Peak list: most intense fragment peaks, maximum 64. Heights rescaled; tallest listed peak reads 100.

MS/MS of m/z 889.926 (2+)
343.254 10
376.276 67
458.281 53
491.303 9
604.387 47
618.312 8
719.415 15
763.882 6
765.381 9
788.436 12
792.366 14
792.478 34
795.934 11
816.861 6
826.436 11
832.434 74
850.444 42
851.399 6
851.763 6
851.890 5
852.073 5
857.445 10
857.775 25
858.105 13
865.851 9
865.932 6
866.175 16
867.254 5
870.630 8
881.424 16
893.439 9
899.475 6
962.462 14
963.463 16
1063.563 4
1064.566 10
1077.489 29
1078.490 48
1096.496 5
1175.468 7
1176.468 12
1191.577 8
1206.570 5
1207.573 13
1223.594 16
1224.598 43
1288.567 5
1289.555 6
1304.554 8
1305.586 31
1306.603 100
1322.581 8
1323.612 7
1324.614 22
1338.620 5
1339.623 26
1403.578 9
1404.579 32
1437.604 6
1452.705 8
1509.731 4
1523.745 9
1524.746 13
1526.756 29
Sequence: (+229.16)-IDC(+57.02)FQS(+79.97)DIDK(+229.16) (0.99)
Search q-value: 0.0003 | Residues whose order the peaks leave open: none
Fragment ions:
376.276 y1
458.281 b2
604.387 y3
1077.489 b7-H3PO4
963.463 b6-H3PO4 isotope
1223.594 y8-H3PO4
719.415 y4
962.462 b6-H3PO4
788.436 y5-H3PO4
343.254 b1
1403.578 b9
893.439 b5
765.381 b4
491.303 y2
618.312 b3
1304.554 y8-NH3
1175.468 b7
1338.620 y9-H3PO4
1063.563 y7-H3PO4

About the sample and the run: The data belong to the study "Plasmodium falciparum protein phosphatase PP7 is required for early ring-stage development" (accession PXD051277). The sample was sourced from Plasmodium falciparum 3D7. Experimental condition: strain: 3D7 DiCre PP7-HA:loxP; material: schizonts (saponin-lysed parasite pellet); medium: RPMI 1640 with Albumax II in human erythrocytes; extract: SMOAC phosphopeptide enrichment, basic reversed-phase fractionation; tmt channels: vehicle (DMSO) vs rapamycin-induced PP7 disruption, 5 each; fraction: fraction 4. Peptides were produced with trypsin as the protease. The instrument in this experiment was Orbitrap Eclipse; ions were fragmented by CID.